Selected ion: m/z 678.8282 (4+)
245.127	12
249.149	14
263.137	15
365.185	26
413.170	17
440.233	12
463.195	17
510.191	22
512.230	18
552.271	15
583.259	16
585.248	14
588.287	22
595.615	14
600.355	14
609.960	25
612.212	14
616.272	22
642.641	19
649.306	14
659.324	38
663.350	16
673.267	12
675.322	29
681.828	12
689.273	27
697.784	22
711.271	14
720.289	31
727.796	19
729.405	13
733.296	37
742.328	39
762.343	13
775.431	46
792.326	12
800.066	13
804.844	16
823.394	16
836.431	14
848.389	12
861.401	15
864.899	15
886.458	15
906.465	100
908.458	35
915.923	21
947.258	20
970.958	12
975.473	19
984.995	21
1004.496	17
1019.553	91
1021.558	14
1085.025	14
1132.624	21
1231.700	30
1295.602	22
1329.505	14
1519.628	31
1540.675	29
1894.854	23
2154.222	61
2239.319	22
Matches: {"FNRPFLMIIVPTDTQNIFFMSK + an iron(III) ion in place of three protons (+52.911 Da) (site open)": "low"}
Peak identities:
- y3, 365.185
- y5, 659.324
- y7, 886.458
- b6, 775.431
- b7, 906.465
- b8, 1019.553
- b9, 1132.624
- b10, 1231.700
- b16++, 970.958

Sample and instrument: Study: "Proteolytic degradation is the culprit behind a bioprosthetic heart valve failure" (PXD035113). Source organism: Homo sapiens. Enzyme: trypsin. Run on maXis.